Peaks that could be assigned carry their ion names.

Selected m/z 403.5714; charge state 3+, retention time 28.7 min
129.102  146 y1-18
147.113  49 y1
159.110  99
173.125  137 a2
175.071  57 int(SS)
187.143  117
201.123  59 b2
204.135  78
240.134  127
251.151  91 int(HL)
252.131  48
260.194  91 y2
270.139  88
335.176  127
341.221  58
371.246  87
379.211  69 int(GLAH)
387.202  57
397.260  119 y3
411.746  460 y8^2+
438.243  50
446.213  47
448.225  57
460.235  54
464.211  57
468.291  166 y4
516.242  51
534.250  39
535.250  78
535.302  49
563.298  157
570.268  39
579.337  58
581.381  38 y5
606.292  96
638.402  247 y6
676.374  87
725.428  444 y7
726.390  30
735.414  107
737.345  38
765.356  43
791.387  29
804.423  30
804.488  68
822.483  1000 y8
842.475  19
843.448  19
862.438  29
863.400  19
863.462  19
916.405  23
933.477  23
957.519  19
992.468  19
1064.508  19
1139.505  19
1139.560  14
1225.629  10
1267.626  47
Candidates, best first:
- LSSVPSGLAHLK (high)
PTMs: none
Elemental formula: C54H93N15O16
Theoretical neutral mass: 1207.6925 Da
Error: -0.1 ppm
Share of listed intensity explained: 56%
Residues whose order the peaks leave open: L1-S2, S3-V4

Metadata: The sample derives from Cyprinus carpio. Conditions of this sample: material: skin mucus; treatment: non-exposed control; group: non-exposed control. The digesting enzyme was trypsin. For these measurements the instrument was TripleTOF 5600.